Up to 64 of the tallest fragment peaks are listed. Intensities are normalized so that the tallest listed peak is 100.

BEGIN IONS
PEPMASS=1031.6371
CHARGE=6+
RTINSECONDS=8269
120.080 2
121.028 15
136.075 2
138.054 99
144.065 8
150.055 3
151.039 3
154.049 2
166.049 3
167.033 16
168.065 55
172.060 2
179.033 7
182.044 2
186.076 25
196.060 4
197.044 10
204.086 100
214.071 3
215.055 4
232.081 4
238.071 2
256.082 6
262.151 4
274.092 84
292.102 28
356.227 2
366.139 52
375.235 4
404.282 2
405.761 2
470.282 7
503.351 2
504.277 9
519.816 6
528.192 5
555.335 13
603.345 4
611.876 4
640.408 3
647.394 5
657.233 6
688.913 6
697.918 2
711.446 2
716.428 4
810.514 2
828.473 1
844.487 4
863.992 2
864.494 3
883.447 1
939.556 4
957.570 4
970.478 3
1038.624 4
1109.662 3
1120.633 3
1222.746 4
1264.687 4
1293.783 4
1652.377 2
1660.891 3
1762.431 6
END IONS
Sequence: [+304.2071]-VVHAVEVALATFNAESNGSYLQLVEISR with an N-glycan of about 2864 Da, composition not settled
Est. probability: 0.90
Also possible: none
Neutral mass: 6183.779 Da
Fragment annotation: 204.086: oxonium HexNAc | 138.054: oxonium HexNAc fragment | 168.065: oxonium HexNAc-2H2O | 366.139: oxonium HexHexNAc | 186.076: oxonium HexNAc-H2O | 555.335: b8++ | 504.277: y4 | 144.065: oxonium HexNAc fragment | 470.282: b6++ | 688.913: b11-H2O++ | 519.816: b7++ | 1762.431: Y1++ | 647.394: b10++ | 528.192: oxonium Hex2HexNAc | 262.151: y2 | 716.428: y6 | 844.487: y7 | 1222.746: b9 | 1038.624: b7 | 611.876: b9++ | 603.345: y5 | 1293.783: b10 | 1264.687: y11 | 957.570: y8 | 375.235: y3 | 939.556: b6 | 1660.891: Y0++ | 1109.662: b8 | 864.494: b14++ M+1 | 640.408: b3 | 1120.633: y9 | 810.514: b5 | 863.992: b14++ | 711.446: b4 | 356.227: b4++ | 120.080: immonium F | 503.351: b2 | 404.282: b1 | 405.761: b5++ | 136.075: immonium Y | 697.918: b11++ | 828.473: b13++

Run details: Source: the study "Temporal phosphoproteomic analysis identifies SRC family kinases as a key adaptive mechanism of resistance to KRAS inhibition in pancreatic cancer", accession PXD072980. The material is from Homo sapiens. Sample details: strain: SW1990; material: pancreatic cancer cells. Protease for the digest: trypsin. Note that the data were acquired on Orbitrap Exploris 480 with HCD fragmentation.